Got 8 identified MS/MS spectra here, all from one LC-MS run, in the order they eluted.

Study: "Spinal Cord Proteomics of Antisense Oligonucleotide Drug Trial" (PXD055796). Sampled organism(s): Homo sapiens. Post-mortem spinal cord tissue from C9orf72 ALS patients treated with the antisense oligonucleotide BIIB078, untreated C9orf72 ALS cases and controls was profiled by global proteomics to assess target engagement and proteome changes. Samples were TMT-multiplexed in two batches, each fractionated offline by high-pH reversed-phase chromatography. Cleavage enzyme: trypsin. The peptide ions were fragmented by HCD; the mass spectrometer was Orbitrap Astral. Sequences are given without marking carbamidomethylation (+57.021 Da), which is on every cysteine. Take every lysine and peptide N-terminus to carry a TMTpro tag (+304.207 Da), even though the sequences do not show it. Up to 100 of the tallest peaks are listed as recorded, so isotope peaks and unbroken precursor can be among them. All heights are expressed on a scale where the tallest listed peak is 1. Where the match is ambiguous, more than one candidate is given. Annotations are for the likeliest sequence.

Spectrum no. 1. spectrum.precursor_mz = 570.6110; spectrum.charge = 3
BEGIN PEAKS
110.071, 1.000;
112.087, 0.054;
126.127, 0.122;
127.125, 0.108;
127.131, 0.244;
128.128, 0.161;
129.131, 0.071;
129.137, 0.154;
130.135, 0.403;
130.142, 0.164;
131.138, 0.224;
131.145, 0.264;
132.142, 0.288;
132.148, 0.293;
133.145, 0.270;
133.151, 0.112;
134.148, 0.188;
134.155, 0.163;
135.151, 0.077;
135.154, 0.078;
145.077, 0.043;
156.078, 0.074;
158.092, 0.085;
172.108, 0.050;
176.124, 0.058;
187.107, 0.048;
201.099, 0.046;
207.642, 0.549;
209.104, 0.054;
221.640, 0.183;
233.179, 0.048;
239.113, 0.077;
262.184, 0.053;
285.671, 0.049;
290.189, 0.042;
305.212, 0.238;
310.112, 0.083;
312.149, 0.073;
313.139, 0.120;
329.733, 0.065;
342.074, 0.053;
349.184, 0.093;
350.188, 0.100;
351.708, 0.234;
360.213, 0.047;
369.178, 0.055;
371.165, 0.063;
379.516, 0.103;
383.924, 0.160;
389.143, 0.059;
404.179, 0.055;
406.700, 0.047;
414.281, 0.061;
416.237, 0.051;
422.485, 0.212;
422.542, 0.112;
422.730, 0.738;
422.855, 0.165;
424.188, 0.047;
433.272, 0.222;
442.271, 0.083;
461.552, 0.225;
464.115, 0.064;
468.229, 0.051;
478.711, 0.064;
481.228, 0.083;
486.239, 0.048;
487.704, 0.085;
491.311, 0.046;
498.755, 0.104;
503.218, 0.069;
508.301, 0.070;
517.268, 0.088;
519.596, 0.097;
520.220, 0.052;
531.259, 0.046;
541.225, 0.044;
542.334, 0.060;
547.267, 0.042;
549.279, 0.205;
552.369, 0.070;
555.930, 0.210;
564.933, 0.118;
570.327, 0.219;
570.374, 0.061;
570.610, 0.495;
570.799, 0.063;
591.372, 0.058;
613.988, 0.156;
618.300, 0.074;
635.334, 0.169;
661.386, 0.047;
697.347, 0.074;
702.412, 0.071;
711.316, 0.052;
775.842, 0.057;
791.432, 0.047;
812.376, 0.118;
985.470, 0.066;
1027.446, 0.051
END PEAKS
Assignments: y3 at 349.184 | y4 at 486.239 | b2 at 491.311 | y1-NH3 at 158.092 | y4-H2O at 468.229 | y6-H2O at 711.316 | b5-H2O at 702.412 | precursor-CH4SO³⁺ at 549.279 | precursor-NH3³⁺ at 564.933 | immonium H at 110.071 | immonium R-NH3 at 112.087 | tag reporter at 126.127 | tag reporter at 127.125 | tag reporter at 127.131 | tag reporter at 128.128 | tag reporter at 129.131 | tag reporter at 129.137 | tag reporter at 130.135 | tag reporter at 130.142 | tag reporter at 131.138 | tag reporter at 131.145 | tag reporter at 132.142 | tag reporter at 132.148 | tag reporter at 133.145 | tag reporter at 133.151 | tag reporter at 134.148 | tag reporter at 134.155 | tag reporter at 135.151 | tag reporter at 135.154
Putative peptide: SVGATNM[+15.9949]NEHSSR, probability 98%
Elemental formula: C61[13C]7H113N21[15N]2O26S; Cleavages seen: 3 of 12; Neutral mass: 1708.811 Da

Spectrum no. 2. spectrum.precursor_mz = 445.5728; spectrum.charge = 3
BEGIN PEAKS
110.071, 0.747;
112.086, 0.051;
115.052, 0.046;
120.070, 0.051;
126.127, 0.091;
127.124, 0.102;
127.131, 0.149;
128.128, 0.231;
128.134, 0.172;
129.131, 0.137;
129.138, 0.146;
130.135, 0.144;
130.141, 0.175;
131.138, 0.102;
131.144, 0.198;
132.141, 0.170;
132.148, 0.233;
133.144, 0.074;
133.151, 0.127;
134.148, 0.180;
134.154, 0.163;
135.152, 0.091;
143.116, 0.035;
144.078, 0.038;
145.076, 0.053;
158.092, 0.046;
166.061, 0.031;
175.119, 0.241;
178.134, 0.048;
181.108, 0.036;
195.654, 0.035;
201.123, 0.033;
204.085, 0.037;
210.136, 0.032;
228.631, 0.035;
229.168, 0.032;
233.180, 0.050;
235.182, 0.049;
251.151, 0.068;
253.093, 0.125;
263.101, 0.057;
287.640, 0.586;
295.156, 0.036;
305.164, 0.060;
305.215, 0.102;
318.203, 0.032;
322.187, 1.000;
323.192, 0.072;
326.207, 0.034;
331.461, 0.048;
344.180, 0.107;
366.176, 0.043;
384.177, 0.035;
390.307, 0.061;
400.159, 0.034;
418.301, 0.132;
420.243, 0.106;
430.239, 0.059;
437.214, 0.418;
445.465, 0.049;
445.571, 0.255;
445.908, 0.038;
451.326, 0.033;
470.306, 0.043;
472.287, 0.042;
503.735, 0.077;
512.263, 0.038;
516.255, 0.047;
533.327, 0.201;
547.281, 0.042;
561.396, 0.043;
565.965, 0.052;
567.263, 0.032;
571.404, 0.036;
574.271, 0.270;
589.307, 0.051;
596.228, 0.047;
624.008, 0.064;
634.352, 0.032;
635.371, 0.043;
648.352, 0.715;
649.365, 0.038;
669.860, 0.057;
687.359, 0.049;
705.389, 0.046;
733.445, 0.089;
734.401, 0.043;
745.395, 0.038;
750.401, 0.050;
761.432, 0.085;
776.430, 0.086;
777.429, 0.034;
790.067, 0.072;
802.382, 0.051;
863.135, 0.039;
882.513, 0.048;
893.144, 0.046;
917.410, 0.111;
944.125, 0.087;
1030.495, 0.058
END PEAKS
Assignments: y1 at 175.119 | y2 at 322.187 | y3 at 437.214 | y4 at 574.271 | y4²⁺ at 287.640 | y5 at 687.359 | y5²⁺ at 344.180 | y6 at 802.382 | y7 at 917.410 | b1 at 418.301 | b2 at 533.327 | b3 at 648.352 | b4 at 761.432 | y1-NH3 at 158.092 | y2-NH3 at 305.164 | a1 at 390.307 | a4 at 733.445 | precursor³⁺ at 445.571 | internal LH at 251.151 | internal HD at 253.093 | internal DF at 263.101 | internal DLH at 366.176 | internal HDF at 400.159 | immonium H at 110.071 | immonium R-NH3 at 112.086 | cleaved tag at 305.215 | tag reporter at 126.127 | tag reporter at 127.124 | tag reporter at 127.131 | tag reporter at 128.128 | tag reporter at 128.134 | tag reporter at 129.131 | tag reporter at 129.138 | tag reporter at 130.135 | tag reporter at 130.141 | tag reporter at 131.138 | tag reporter at 131.144 | tag reporter at 132.141 | tag reporter at 132.148 | tag reporter at 133.144 | tag reporter at 133.151 | tag reporter at 134.148 | tag reporter at 134.154 | tag reporter at 135.152 | y2 iso1 at 323.192 | precursor³⁺ iso1 at 445.908
Putative peptide: IDDLHDFR, probability 99%
Elemental formula: C53[13C]7H92N14[15N]2O18; Cleavages seen: 7 of 7; Neutral mass: 1333.697 Da

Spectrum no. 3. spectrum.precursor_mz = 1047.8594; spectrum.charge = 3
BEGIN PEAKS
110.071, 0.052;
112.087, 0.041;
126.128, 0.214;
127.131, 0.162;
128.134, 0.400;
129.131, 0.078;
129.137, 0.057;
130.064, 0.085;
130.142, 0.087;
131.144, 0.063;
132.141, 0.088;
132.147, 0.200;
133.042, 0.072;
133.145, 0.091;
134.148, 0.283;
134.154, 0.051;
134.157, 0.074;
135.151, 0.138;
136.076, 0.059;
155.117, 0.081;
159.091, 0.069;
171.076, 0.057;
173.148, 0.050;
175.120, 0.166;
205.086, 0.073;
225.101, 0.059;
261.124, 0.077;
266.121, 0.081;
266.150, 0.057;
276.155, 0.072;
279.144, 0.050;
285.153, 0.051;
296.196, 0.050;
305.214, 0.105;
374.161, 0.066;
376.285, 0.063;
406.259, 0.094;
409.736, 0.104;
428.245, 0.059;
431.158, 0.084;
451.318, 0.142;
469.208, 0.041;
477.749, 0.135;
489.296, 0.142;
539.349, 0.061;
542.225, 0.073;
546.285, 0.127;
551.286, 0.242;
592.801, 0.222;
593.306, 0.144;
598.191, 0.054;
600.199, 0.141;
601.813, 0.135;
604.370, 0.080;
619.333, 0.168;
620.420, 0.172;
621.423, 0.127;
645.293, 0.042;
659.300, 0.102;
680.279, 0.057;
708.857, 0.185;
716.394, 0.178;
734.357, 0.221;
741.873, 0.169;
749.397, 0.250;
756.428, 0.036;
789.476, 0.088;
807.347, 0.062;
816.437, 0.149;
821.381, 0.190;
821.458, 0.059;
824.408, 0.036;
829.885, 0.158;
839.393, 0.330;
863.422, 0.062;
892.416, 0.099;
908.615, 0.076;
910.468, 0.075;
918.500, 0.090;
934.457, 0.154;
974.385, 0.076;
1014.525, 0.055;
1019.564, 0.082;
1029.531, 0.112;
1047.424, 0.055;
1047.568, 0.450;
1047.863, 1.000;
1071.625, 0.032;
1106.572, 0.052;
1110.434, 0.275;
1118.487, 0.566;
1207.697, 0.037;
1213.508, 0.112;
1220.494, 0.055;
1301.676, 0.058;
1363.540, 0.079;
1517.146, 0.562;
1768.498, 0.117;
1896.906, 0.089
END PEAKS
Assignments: y1 at 451.318 | y9 at 1207.697 | y14²⁺ at 863.422 | b3 at 619.333 | b4 at 716.394 | b6²⁺ at 477.749 | b7²⁺ at 551.286 | b8²⁺ at 601.813 | b9 at 1301.676 | b10²⁺ at 708.857 | b12²⁺ at 839.393 | b18²⁺ at 1118.487 | b8-H2O²⁺ at 592.801 | immonium H at 110.071 | immonium C(cam) at 133.042 | cleaved tag at 305.214 | tag reporter at 126.128 | tag reporter at 127.131 | tag reporter at 128.134 | tag reporter at 129.131 | tag reporter at 129.137 | tag reporter at 130.142 | tag reporter at 131.144 | tag reporter at 132.141 | tag reporter at 132.147 | tag reporter at 133.145 | tag reporter at 134.148 | tag reporter at 134.154 | tag reporter at 134.157 | tag reporter at 135.151 | b8-H2O²⁺ iso1 at 593.306
Putative peptide: ANEPTHFTVDCTEAGEGDVSVGIK, probability 90%
Elemental formula: C122[13C]14H215N31[15N]4O47S; Cleavages seen: 11 of 23; Neutral mass: 3140.556 Da

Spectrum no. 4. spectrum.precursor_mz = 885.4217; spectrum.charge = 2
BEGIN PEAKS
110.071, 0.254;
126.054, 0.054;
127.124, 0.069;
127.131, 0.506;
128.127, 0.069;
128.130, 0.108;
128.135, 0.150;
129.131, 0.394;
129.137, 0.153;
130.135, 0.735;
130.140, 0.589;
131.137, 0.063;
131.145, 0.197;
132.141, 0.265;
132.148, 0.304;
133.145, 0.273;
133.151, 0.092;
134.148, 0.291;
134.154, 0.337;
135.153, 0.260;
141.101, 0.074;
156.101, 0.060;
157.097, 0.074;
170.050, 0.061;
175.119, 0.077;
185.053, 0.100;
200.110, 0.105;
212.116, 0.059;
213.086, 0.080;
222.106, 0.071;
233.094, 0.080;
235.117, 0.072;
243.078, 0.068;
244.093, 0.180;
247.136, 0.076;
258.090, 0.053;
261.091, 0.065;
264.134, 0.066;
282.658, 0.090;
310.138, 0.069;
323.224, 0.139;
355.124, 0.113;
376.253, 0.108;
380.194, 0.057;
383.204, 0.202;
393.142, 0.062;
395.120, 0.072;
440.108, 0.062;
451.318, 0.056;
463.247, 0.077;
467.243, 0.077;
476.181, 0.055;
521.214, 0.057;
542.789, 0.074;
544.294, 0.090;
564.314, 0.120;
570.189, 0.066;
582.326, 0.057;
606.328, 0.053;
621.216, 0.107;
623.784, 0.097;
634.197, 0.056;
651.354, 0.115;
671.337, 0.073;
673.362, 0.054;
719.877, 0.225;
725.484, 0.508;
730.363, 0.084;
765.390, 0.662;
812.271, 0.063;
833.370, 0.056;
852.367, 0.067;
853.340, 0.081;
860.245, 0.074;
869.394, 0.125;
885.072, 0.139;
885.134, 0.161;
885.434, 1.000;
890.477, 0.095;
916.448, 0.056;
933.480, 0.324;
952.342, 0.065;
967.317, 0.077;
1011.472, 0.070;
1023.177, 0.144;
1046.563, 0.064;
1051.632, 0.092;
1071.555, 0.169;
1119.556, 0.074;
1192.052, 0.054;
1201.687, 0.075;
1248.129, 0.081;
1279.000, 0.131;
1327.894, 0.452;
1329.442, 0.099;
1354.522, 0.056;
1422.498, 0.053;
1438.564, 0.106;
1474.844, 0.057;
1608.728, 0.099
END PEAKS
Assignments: b1 at 376.253 | b3 at 564.314 | b5 at 765.390 | b7 at 933.480 | b8 at 1046.563 | b7-NH3 at 916.448 | tag reporter at 127.124 | tag reporter at 127.131 | tag reporter at 128.127 | tag reporter at 128.130 | tag reporter at 128.135 | tag reporter at 129.131 | tag reporter at 129.137 | tag reporter at 130.135 | tag reporter at 130.140 | tag reporter at 131.137 | tag reporter at 131.145 | tag reporter at 132.141 | tag reporter at 132.148 | tag reporter at 133.145 | tag reporter at 133.151 | tag reporter at 134.148 | tag reporter at 134.154 | tag reporter at 135.153
Putative peptide: AGMSNPALTMENET, probability 99%
Elemental formula: C66[13C]7H121N17[15N]2O27S2; Cleavages seen: 5 of 13; Neutral mass: 1768.829 Da

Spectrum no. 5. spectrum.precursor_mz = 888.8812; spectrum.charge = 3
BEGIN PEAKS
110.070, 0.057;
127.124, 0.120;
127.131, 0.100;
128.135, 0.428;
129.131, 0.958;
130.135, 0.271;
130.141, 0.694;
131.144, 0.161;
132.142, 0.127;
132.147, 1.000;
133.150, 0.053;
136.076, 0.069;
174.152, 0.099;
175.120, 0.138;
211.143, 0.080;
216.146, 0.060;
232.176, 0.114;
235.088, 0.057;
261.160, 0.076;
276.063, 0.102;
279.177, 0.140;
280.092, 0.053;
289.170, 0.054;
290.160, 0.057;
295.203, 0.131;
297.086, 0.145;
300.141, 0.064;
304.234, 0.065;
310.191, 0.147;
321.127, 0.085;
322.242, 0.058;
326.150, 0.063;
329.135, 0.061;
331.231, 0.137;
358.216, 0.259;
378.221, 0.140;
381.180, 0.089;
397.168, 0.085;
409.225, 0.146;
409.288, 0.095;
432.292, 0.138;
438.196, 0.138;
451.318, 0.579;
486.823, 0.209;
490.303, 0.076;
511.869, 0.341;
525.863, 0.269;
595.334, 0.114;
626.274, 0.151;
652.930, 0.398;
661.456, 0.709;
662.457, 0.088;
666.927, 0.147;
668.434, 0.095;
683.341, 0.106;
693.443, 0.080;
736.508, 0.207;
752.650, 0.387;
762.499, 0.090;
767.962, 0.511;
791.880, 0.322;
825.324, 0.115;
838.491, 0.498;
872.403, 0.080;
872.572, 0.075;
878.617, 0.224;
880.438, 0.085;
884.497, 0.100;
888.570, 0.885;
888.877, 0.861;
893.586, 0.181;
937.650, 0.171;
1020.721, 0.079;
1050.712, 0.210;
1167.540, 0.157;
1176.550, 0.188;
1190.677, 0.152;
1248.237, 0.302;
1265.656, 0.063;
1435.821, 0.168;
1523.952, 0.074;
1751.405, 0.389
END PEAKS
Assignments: y1 at 451.318 | y3 at 661.456 | y3²⁺ at 331.231 | y4 at 762.499 | y6²⁺ at 486.823 | b4 at 1050.712 | b4²⁺ at 525.863 | b7²⁺ at 666.927 | b9²⁺ at 767.962 | b11-NH3²⁺ at 838.491 | precursor³⁺ at 888.877 | tag reporter at 127.124 | tag reporter at 127.131 | tag reporter at 128.135 | tag reporter at 129.131 | tag reporter at 130.135 | tag reporter at 130.141 | tag reporter at 131.144 | tag reporter at 132.142 | tag reporter at 132.147 | tag reporter at 133.150 | y3 iso1 at 662.457
Putative peptide: KISLPGQMAGTPITPLK, probability 99%
Elemental formula: C103[13C]21H213N23[15N]6O31S; Cleavages seen: 7 of 16; Neutral mass: 2663.622 Da

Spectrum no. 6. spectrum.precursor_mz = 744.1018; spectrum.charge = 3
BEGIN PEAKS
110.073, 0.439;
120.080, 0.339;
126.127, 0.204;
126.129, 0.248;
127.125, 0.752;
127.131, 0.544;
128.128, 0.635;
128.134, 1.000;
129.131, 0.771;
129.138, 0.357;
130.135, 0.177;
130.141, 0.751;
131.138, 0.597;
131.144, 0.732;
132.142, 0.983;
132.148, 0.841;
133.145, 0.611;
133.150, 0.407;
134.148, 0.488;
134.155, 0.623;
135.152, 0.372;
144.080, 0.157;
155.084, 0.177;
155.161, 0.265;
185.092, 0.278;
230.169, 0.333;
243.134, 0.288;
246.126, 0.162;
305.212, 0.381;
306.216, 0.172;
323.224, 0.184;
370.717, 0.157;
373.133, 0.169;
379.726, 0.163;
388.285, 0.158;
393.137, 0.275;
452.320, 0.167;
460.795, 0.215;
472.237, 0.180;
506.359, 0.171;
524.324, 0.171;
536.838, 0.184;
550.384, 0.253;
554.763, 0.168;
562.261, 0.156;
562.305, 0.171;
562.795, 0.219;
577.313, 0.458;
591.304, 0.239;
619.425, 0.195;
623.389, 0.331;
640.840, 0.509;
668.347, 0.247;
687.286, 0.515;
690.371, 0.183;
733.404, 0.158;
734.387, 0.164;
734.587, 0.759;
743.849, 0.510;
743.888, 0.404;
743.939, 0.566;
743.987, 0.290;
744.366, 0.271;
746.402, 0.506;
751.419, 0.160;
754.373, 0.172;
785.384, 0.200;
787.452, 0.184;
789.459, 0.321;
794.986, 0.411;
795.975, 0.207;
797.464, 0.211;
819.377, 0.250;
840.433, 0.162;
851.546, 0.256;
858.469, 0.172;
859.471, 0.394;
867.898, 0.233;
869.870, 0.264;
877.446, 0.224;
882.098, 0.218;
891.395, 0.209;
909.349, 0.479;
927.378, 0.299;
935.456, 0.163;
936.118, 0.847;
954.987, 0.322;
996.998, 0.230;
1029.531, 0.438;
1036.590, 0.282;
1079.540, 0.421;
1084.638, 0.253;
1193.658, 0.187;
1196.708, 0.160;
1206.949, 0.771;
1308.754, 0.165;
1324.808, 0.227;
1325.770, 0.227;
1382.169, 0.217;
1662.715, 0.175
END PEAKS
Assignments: y5 at 851.546 | b4 at 859.471 | b6²⁺ at 562.795 | b7²⁺ at 591.304 | b8²⁺ at 640.840 | b9²⁺ at 690.371 | immonium H at 110.073 | immonium F at 120.080 | cleaved tag at 305.212 | tag reporter at 126.127 | tag reporter at 126.129 | tag reporter at 127.125 | tag reporter at 127.131 | tag reporter at 128.128 | tag reporter at 128.134 | tag reporter at 129.131 | tag reporter at 129.138 | tag reporter at 130.135 | tag reporter at 130.141 | tag reporter at 131.138 | tag reporter at 131.144 | tag reporter at 132.142 | tag reporter at 132.148 | tag reporter at 133.145 | tag reporter at 133.150 | tag reporter at 134.148 | tag reporter at 134.155 | tag reporter at 135.152 | cleaved tag iso1 at 306.216
Putative peptide: MYFIQHGVVSVLTK, probability 90%
Elemental formula: C92[13C]14H170N20[15N]4O25S; Cleavages seen: 5 of 13; Neutral mass: 2229.284 Da

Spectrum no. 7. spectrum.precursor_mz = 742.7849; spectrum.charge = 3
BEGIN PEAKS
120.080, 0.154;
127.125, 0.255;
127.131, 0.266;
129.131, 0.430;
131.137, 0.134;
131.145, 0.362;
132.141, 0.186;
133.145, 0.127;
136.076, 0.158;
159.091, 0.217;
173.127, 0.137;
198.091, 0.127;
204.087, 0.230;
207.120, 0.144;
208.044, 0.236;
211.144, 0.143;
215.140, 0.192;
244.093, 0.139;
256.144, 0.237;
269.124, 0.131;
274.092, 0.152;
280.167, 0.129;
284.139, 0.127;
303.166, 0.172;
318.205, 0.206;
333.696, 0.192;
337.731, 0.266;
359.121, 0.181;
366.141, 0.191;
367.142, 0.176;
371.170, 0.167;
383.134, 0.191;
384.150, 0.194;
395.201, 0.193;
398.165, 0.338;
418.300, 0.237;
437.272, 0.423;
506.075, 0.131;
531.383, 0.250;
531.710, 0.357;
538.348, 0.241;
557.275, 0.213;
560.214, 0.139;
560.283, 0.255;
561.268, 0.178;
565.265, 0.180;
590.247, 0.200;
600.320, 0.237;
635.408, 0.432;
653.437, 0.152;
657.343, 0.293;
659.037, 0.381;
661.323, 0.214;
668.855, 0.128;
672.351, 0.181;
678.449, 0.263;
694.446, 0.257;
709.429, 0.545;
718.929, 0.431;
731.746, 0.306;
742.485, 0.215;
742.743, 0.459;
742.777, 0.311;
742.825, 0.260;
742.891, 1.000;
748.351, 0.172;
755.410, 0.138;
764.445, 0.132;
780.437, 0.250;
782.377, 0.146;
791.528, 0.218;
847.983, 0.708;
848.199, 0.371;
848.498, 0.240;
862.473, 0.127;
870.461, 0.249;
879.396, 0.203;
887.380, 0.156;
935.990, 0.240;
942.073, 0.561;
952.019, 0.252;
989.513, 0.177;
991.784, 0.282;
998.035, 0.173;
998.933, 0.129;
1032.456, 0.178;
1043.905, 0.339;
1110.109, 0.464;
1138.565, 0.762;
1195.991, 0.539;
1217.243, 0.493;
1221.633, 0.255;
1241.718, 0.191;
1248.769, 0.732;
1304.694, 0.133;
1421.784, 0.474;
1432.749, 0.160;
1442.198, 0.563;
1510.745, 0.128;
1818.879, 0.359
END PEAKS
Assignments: y2 at 538.348 | y3 at 635.408 | y3²⁺ at 318.205 | y12²⁺ at 848.498 | b1 at 418.300 | b2 at 531.383 | b3 at 678.449 | b4 at 791.528 | immonium F at 120.080 | tag reporter at 127.125 | tag reporter at 127.131 | tag reporter at 129.131 | tag reporter at 131.137 | tag reporter at 131.145 | tag reporter at 132.141 | tag reporter at 133.145
Putative peptide: LIFLFNEPSLIPSK, probability 90%
Elemental formula: C95[13C]14H174N18[15N]4O26; Cleavages seen: 6 of 13; Neutral mass: 2225.333 Da

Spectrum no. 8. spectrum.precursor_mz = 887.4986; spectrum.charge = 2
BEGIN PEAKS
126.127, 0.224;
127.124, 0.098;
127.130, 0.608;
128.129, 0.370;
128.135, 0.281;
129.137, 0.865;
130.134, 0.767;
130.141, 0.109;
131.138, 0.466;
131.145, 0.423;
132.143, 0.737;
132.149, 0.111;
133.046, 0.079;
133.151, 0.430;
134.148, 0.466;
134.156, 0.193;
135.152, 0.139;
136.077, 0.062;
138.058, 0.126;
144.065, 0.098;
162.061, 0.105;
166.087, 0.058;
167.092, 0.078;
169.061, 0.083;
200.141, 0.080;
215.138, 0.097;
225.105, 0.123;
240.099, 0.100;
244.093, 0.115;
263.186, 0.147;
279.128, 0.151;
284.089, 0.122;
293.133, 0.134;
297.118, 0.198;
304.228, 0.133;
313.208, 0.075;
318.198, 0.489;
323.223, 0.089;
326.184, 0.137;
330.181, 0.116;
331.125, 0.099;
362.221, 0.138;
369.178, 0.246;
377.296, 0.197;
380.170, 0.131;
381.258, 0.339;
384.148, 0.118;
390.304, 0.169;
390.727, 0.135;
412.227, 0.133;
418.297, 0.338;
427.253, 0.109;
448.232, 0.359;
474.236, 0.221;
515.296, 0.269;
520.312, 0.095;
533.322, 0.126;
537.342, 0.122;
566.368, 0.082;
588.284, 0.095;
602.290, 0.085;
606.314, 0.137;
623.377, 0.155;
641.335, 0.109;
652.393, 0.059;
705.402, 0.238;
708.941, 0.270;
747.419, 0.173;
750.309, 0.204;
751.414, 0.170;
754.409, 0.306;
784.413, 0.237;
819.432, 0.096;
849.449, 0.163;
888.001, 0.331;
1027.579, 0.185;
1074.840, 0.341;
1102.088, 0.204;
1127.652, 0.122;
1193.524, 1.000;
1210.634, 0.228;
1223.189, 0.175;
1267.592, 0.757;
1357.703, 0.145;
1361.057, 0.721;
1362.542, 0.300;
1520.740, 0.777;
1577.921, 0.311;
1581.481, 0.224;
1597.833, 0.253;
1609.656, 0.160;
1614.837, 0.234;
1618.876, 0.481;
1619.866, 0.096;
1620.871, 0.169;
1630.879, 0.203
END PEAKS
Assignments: y3 at 448.232 | y6 at 747.419 | b1 at 418.297 | b3 at 652.393 | b6 at 1027.579 | a1 at 390.304 | tag reporter at 126.127 | tag reporter at 127.124 | tag reporter at 127.130 | tag reporter at 128.129 | tag reporter at 128.135 | tag reporter at 129.137 | tag reporter at 130.134 | tag reporter at 130.141 | tag reporter at 131.138 | tag reporter at 131.145 | tag reporter at 132.143 | tag reporter at 132.149 | tag reporter at 133.151 | tag reporter at 134.148 | tag reporter at 134.156 | tag reporter at 135.152
Putative peptide: IFSFLDVVTLCR, probability 90%
Elemental formula: C76[13C]7H133N17[15N]2O21S; Cleavages seen: 4 of 11; Neutral mass: 1772.983 Da